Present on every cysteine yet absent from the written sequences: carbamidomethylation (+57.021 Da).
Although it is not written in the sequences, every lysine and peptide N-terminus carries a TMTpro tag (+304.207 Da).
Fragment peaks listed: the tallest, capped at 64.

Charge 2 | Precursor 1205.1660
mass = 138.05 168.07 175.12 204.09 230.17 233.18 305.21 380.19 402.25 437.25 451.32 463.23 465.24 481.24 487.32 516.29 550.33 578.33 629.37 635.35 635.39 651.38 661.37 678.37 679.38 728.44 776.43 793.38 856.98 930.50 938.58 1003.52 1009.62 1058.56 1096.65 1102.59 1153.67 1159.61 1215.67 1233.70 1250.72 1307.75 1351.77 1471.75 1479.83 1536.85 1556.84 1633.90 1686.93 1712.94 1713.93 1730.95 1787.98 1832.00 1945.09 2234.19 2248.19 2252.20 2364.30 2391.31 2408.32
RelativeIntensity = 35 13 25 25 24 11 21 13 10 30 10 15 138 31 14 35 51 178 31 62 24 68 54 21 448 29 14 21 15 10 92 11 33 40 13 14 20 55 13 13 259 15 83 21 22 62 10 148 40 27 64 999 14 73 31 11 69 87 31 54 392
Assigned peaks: y(1) 175.12; tag ion 305.21; int PPGQ 380.19; y(3) 402.25; a(1) 437.25; b(1) 465.24; int PPGQT 481.24; y(4) 516.29; a(2) 550.33; b(2) 578.33; y(5) 629.37; a(3) 651.38; b(3)-H2O 661.37; b(3) 679.38; y(6) 728.44; b(4) 776.43; y(17)-H2O++ 856.98; b(6) 930.50; y(8) 938.58; y(9) 1009.62; b(7) 1058.56; y(10) 1096.65; y(11) 1153.67; b(8) 1159.61; y(12)-NH3 1233.70; y(12) 1250.72; y(13) 1351.77; b(12) 1471.75; y(14) 1479.83; y(15) 1536.85; y(16) 1633.90; y(17)-H2O 1712.94; y(17)-NH3 1713.93; y(17) 1730.95; y(18) 1832.00; y(19) 1945.09
Possible identities:
1) CLTPPGQTPGSAPIVININR, probability 99%
PTMs: only the fixed ones; Molecular formula: C99[13C]7H178N28[15N]2O31S; Cleavages seen: 17 of 19; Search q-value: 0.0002; Protein: Plexin-A1 (Plxna1, A0A8I6AGW9); Taxon: Rattus norvegicus; Order taken from the database: P13-I14, I18-N19

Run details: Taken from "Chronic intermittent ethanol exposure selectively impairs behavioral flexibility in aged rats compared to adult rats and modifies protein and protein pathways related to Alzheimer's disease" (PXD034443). The origin of the sample is Rattus norvegicus. For digestion, trypsin was used. MS used: Q Exactive HF.